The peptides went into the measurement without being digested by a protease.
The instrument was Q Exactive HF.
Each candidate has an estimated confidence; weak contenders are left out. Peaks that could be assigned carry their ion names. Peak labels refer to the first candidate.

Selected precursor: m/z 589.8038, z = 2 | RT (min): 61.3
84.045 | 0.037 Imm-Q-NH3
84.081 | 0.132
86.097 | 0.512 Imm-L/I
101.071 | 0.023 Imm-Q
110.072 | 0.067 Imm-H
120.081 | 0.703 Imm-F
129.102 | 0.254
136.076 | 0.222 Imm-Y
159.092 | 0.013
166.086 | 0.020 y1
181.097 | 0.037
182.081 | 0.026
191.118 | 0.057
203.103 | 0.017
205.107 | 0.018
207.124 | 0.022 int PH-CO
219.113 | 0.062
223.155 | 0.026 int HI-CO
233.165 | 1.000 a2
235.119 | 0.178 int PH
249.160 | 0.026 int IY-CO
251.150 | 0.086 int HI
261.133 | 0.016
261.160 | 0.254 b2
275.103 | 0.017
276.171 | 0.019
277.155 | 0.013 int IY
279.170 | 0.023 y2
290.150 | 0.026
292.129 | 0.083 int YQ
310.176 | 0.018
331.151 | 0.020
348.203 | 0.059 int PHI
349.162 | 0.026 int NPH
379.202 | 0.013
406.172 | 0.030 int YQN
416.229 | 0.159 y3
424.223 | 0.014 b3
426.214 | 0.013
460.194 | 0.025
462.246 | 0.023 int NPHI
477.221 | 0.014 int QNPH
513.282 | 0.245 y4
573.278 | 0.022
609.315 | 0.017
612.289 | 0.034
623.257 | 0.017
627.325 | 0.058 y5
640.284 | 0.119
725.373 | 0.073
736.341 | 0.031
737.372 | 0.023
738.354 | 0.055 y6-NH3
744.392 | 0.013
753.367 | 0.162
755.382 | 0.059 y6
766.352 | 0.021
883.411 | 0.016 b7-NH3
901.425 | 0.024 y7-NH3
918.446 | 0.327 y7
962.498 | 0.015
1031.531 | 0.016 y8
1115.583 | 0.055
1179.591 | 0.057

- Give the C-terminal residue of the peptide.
  Residue: phenylalanine (F).

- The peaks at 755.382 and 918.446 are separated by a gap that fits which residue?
  The gap amounts to 163.064; the matching residue is tyrosine (Y) at residue mass 163.063.

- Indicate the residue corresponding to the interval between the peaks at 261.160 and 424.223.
  A residue mass of 163.063, that of tyrosine (Y), matches the observed gap of 163.063.

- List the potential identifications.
  FIYQNPHIF [99%]

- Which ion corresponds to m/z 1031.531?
  m/z 1031.531 is assigned as y8, that is, the last 8 residues (IYQNPHIF), charge 1+.

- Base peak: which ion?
  The peak at m/z 233.165 comes from a2, that is, the first 2 residues (FI), charge 1+, minus CO.

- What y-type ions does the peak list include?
  y1, y2, y3, y4, y5, y6, y7 and y8.